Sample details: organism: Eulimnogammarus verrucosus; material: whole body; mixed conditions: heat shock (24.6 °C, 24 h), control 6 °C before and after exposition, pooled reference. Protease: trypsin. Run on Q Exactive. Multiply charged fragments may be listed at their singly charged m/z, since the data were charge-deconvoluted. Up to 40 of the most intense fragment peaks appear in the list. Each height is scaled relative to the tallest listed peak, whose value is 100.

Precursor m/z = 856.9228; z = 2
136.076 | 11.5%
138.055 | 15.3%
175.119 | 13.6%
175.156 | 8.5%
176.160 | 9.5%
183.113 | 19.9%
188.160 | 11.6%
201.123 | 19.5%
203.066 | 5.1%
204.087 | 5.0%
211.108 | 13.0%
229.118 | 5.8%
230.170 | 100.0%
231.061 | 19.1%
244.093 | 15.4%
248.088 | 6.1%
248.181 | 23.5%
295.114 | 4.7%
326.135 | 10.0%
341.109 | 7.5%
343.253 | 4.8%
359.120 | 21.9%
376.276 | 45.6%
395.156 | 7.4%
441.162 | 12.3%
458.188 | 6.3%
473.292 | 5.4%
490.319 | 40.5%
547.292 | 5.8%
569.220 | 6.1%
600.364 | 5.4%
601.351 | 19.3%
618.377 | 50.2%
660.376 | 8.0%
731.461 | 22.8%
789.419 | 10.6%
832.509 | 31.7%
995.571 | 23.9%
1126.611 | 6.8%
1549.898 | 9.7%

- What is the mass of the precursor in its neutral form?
  (m/z − 1.00728) × 2 = 1711.831 Da.

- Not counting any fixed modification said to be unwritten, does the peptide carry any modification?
  Yes, it has a TMT 6/10/11-plex tag on K12.

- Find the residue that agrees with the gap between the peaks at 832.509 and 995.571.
  A difference of 163.062 is observed; it matches tyrosine (Y), residue mass 163.063.

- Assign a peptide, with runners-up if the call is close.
  EVDDQMYTIQNK[+229.1629], 99%

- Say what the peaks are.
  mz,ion
230.170,cleaved tag
618.377,y3
376.276,y1
490.319,y2
832.509,y5
995.571,y6
731.461,y4
359.120,int. DDQ
201.123,a2
601.351,y3-NH3
231.061,int. DD
244.093,int. DQ
211.108,b2-H2O
441.162,b4-H2O
136.076,imm Y
326.135,b3-H2O
1126.611,y7
458.188,int. VDDQ
569.220,b5-H2O
229.118,b2
473.292,y2-NH3
600.364,y3-H2O
203.066,int. DD-CO
295.114,int. MY